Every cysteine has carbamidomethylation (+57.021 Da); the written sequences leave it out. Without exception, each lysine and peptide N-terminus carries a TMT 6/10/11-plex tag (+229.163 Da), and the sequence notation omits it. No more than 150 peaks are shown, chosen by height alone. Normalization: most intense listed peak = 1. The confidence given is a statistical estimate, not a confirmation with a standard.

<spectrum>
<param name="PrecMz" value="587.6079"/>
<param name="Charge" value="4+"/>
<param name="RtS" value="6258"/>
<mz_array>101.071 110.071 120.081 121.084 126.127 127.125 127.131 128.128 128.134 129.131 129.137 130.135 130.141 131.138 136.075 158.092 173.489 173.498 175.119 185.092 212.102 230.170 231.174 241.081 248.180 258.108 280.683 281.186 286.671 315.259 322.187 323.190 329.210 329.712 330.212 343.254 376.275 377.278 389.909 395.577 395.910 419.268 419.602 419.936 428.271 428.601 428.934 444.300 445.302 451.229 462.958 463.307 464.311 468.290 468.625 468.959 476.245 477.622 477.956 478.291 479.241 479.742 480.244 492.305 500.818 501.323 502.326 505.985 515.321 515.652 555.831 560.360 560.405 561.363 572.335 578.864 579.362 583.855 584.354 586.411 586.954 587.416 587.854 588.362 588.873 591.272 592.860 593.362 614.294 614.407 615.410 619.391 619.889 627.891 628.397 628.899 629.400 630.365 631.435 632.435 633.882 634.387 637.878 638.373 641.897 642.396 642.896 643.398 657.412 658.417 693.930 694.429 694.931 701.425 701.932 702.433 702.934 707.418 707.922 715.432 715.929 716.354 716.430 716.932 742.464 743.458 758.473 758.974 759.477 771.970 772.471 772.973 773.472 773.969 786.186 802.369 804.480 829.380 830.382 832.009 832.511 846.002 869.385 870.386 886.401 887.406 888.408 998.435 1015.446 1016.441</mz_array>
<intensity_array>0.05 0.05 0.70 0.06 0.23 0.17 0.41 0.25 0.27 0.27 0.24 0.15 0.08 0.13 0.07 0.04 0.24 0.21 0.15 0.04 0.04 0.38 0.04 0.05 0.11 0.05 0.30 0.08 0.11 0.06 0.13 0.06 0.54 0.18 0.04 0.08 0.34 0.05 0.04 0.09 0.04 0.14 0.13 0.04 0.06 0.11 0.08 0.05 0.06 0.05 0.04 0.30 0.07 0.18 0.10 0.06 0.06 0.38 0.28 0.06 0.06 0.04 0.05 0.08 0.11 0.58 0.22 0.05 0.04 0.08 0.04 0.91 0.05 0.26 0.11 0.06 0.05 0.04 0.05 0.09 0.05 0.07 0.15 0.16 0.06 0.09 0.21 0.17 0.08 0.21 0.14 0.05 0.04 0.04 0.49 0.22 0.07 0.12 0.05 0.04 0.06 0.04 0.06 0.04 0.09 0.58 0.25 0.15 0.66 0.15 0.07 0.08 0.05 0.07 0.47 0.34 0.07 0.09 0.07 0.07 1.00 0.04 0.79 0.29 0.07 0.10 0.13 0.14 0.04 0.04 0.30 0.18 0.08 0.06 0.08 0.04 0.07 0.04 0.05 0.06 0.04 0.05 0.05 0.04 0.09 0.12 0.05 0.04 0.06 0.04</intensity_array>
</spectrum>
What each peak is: 376.275 = y1; 463.307 = y2; 560.360 = y3; 280.683 = y3++; 657.412 = y4; 329.210 = y4++; 804.480 = y5; 572.335 = b3; 286.671 = b3++; 322.187 = b4++; 500.818 = b5++; 592.860 = b7++; 395.577 = b7+++; 642.396 = b8++; 428.601 = b8+++; 715.929 = b9++; 477.622 = b9+++; 772.471 = b10++; 515.321 = b10+++; 846.002 = b11++; 445.302 = y2-H2O; 492.305 = b5-NH3++; 583.855 = b7-H2O++; 633.882 = b8-NH3++; 707.418 = b9-NH3++; 185.092 = int PS; 258.108 = int ADA; 120.081 = imm. F; 230.170 = intact tag; 126.127 = reporter; 127.125 = reporter; 127.131 = reporter; 128.128 = reporter; 128.134 = reporter; 129.131 = reporter; 129.137 = reporter; 130.135 = reporter; 130.141 = reporter; 131.138 = reporter; 121.084 = imm. F M+1; 231.174 = intact tag M+1; 281.186 = y3++ M+1; 329.712 = y4++ M+1; 330.212 = y4++ M+2; 377.278 = y1 M+1; 395.910 = b7+++ M+1; 428.934 = b8+++ M+1; 464.311 = y2 M+1; 477.956 = b9+++ M+1; 478.291 = b9+++ M+2; 561.363 = y3 M+1; 584.354 = b7-H2O++ M+1; 593.362 = b7++ M+1; 634.387 = b8-NH3++ M+1; 642.896 = b8++ M+1; 643.398 = b8++ M+2; 658.417 = y4 M+1; 707.922 = b9-NH3++ M+1; 716.430 = b9++ M+1; 716.932 = b9++ M+2; 772.973 = b10++ M+1; 773.472 = b10++ M+2; 773.969 = b10++ M+3
Proposed peptide: RADAKPSVFIFPPSK (99%)
Theoretical neutral mass: 2346.4032 Da; Residues whose order the peaks leave open: R1-D3, P6-S7
Probably mixed in: ITGLQEGNTYEFR/3 at m/z 586.31, with 175.119 = y1; 444.300 = b2; 451.229 = y3; 501.323 = b3; 614.294 = y4; 614.407 = b4; 742.464 = b5; 829.380 = y6; 886.401 = y7; 1015.446 = y8

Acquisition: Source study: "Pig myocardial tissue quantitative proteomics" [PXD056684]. Sample organism: Sus scrofa domesticus. Experimental condition: strain: Large White; material: myocardial tissue. Protein digestion was performed with trypsin. Instrument: Orbitrap Fusion; fragmentation: HCD.